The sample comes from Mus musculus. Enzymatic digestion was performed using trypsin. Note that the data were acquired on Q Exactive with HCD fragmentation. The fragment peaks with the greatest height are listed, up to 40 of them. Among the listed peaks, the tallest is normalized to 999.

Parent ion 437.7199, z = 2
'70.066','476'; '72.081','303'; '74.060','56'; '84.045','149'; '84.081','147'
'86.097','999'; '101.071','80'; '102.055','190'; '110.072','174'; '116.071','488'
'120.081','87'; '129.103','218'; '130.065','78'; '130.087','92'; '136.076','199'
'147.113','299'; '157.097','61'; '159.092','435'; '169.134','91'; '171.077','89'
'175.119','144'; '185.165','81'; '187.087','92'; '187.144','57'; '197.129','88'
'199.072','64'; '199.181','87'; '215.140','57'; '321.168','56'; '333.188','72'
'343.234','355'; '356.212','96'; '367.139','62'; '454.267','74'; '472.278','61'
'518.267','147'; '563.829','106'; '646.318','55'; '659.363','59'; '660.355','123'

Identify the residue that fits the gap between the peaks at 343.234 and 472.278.
They sit 129.044 apart, and that matches glutamate (E) (residue mass 129.043).

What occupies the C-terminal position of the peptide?
Lysine (K).

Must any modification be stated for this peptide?
Nope.

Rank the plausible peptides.
ESWEPVK (very strong, 99%)

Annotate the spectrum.
imm(P)	70.066
imm(V)	72.081
imm(E-H2O)	84.045
imm(K-NH3)	84.081
a1	102.055
y1-H2O	129.103
y1-NH3	130.087
y1	147.113
imm(W)	159.092
b2-H2O	199.072
y5-NH3++	321.168
y3	343.234
y4-H2O	454.267
y4	472.278

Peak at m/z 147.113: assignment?
The peak at m/z 147.113 is the ion y1, which here means the last residue (K), charge 1+.

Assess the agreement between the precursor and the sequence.
Error +2.3 ppm vs. calculated m/z 437.7189.

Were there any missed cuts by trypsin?
Zero.

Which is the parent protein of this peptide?
Calcium-dependent secretion activator 1 (Cadps, Q80TJ1), residues 1005 to 1011.